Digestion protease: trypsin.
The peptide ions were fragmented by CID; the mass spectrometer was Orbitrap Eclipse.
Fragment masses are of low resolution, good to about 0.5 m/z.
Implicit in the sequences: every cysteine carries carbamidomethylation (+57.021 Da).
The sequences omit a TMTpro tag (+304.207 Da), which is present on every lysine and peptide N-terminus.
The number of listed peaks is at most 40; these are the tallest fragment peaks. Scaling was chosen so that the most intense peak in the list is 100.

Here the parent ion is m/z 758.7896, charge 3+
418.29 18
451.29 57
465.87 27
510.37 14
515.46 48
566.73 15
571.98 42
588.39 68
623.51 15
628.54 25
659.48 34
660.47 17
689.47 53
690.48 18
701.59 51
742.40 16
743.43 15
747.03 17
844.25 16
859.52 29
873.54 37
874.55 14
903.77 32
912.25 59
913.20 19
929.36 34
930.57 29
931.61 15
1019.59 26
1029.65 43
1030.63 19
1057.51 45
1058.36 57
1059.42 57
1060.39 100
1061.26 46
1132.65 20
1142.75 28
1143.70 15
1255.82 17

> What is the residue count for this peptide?
15 amino acid residues.

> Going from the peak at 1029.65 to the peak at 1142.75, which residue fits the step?
Delta = 113.10; match: leucine or isoleucine (L/I) (residue mass 113.08).

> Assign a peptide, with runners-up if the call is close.
LLQVDGVILCGLTHK
Probability: 99%

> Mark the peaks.
y1 at 451.29 | y2 at 588.39 | y3 at 689.47 | y5 at 859.52 | y6 at 1019.59 | y6(2+) at 510.37 | y7 at 1132.65 | y7(2+) at 566.73 | y8(2+) at 623.51 | y10(2+) at 701.59 | y14(2+) at 929.36 | b1 at 418.29 | b3 at 659.48 | b5 at 873.54 | b6(2+) at 465.87 | b7 at 1029.65 | b7(2+) at 515.46 | b8 at 1142.75 | b8(2+) at 571.98 | b9 at 1255.82 | b9(2+) at 628.54 | b13(2+) at 844.25 | b14-H2O(2+) at 903.77 | b3 isotope at 660.47 | y3 isotope at 690.48 | b5 isotope at 874.55 | b7 isotope at 1030.63 | b8 isotope at 1143.70

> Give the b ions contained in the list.
b1, b3, b5, b6, b7, b8, b9 and b13.

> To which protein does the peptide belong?
Putative protein FRMPD2-like (FRMPD2B, Q6IN97), residues 11 to 25 (shared; other genes: 1).

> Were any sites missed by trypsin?
The peptide contains none.